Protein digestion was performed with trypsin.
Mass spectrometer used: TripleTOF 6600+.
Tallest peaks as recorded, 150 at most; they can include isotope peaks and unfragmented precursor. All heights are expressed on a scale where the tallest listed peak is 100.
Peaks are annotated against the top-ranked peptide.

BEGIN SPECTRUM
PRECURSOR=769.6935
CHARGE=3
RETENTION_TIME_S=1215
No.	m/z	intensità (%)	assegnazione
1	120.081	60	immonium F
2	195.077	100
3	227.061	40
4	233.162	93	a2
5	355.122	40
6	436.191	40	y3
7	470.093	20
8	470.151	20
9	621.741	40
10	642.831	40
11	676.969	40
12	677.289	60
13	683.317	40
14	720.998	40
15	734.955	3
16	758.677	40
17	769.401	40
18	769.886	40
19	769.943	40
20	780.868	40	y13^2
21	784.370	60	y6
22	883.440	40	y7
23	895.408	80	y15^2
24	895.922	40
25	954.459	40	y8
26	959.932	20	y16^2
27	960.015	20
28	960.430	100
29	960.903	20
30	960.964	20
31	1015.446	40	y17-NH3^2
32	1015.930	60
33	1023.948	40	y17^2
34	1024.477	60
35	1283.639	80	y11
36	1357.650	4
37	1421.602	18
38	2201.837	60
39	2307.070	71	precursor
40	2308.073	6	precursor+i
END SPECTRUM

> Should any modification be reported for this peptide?
Yes, the peptide bears carbamidomethylation on C17.

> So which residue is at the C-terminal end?
Lysine (K)

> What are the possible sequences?
FLQENDNYDTLAVGKYC(cam)EK, confident, 99%

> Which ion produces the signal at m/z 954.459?
m/z 954.459 corresponds to y8, i.e. the last 8 residues (AVGKYCEK), charge 1+.

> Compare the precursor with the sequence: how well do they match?
Theory gives m/z 769.6914; the error is then +2.7 ppm.